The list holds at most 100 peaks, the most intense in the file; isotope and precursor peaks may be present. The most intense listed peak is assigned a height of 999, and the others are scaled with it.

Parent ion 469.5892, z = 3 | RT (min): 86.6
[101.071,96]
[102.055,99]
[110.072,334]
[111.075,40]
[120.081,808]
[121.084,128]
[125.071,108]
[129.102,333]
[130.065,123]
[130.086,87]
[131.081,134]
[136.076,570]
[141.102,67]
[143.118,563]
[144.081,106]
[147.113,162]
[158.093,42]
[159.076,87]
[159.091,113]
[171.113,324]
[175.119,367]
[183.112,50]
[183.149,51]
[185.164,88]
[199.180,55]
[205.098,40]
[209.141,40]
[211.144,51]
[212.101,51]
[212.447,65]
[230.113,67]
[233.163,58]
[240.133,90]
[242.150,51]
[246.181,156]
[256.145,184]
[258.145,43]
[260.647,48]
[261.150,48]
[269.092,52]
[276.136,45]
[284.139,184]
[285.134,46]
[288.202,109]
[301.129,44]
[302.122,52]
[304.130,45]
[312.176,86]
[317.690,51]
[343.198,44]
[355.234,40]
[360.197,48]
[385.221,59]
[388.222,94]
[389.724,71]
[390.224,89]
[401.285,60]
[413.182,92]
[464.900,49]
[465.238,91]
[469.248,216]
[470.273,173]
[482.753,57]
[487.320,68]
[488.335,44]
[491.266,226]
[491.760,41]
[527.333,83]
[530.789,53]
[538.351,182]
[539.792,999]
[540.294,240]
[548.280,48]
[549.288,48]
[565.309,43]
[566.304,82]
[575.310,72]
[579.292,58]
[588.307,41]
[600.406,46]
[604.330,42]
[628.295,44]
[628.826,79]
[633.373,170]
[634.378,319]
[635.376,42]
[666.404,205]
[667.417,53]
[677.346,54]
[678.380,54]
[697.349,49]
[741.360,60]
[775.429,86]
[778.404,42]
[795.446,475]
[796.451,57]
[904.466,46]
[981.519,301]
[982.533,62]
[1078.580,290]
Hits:
1. VASAPWEQHLLR (0.99)
Modifications: none | Formula: C64H99N19O17 | Monoisotopic mass: 1405.7466 Da | Precursor mass error: -0.6 ppm | Explained intensity: 50% | Backbone bonds with an ion: 10 of 11 | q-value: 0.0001 | Species: Mus musculus
Peak identities: 101.07 [imm(Q)], 102.06 [imm(E)], 110.07 [imm(H)], 111.08 [imm(H) 13C], 131.08 [internal-AS-CO], 143.12 [a2], 158.09 [y1-NH3], 159.08 [internal-AS], 159.09 [imm(W)], 171.11 [b2], 175.12 [y1], 212.10 [internal-ASA-H2O], 230.11 [internal-ASA], 240.13 [b3-H2O], 256.15 [internal-PW-CO], 258.15 [b3], 284.14 [internal-PW], 288.20 [y2], 401.29 [y3], 413.18 [internal-PWE], 482.75 [y7-NH3++], 491.27 [y7++], 530.79 [y8-H2O++], 538.35 [y4], 539.79 [y8++], 540.29 [y8++ 13C], 566.30 [y9-H2O++], 575.31 [y9++], 666.40 [y5], 741.36 [b7], 795.45 [y6], 796.45 [y6 13C], 981.52 [y7], 1078.58 [y8]

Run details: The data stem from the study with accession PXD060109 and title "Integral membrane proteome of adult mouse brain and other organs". The sample is from Mus musculus. Label-free quantitative proteomics of integral membrane fractions from brain and other organs of adult wild-type mice, used to compare the abundance of calcium transport systems (PMCA, NCX, SERCA) across tissues. There is one run per tissue. Recorded for this sample: genotype: wild type; material: intestine; extract: integral membrane fraction (carbonate-extracted); time: adult. The sample was digested using trypsin.